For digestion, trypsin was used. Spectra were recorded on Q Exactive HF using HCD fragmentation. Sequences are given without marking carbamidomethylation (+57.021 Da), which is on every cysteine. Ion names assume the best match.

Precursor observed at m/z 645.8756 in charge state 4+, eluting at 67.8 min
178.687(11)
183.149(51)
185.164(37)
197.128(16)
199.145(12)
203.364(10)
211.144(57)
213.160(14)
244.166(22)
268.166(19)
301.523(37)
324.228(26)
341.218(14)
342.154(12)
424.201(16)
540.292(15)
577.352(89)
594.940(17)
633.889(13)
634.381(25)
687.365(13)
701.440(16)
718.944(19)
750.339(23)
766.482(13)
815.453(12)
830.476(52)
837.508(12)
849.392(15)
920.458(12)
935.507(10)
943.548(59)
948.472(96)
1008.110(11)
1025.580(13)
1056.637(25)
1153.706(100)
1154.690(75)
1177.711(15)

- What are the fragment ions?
    701.44 y6
  830.48 y7
  943.55 y8
  1056.64 y9
  1153.71 y10
  577.35 y10++
  633.89 y11++
  718.94 y13++
  199.15 b2
  540.29 b5
  687.37 b6
  948.47 b8
  183.15 LP-CO internal
  185.16 VL-CO internal
  197.13 PV internal
  211.14 LP internal
  213.16 VL internal
  268.17 PVA internal
  324.23 LPL internal
  342.15 GFH internal

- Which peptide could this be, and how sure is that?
  VVGFHFFNPVAVLPLLEIVRGEK
How sure: secure, 99%

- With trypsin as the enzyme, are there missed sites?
  The missed-cleavage count is 1, with no cut after R20.